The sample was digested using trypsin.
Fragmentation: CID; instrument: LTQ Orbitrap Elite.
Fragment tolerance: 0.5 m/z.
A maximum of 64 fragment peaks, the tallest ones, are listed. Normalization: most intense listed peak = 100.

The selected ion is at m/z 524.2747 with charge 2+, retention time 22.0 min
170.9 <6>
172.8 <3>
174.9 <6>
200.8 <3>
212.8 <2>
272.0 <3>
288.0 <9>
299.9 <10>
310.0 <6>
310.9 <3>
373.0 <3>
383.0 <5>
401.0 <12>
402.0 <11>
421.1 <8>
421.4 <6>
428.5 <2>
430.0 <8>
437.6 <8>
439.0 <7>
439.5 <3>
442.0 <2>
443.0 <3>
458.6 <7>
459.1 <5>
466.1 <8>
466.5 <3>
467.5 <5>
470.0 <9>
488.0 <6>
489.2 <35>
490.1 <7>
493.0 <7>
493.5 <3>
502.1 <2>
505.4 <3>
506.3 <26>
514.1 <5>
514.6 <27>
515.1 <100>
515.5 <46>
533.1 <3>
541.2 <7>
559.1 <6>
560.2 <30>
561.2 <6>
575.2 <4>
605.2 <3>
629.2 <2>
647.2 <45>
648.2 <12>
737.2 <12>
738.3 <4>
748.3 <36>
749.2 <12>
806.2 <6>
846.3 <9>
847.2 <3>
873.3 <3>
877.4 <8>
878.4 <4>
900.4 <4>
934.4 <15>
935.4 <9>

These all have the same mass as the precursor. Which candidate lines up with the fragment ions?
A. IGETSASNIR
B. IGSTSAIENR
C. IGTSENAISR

(A)

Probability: 0.99
Peak labels: {"y1": 174.9, "y2": 288.0, "b3": 299.9, "a4": 373.0, "b4-H2O": 383.0, "b4": 401.0, "b5-H2O": 470.0, "b5": 488.0, "y4": 489.2, "y4 isotope": 490.1, "precursor-H2O++": 515.1, "b6-H2O": 541.2, "b6": 559.1, "y5": 560.2, "y5 isotope": 561.2, "y6": 647.2, "y6 isotope": 648.2, "y7": 748.3, "y7 isotope": 749.2, "b9": 873.3, "y8": 877.4, "y8 isotope": 878.4, "y9": 934.4, "y9 isotope": 935.4}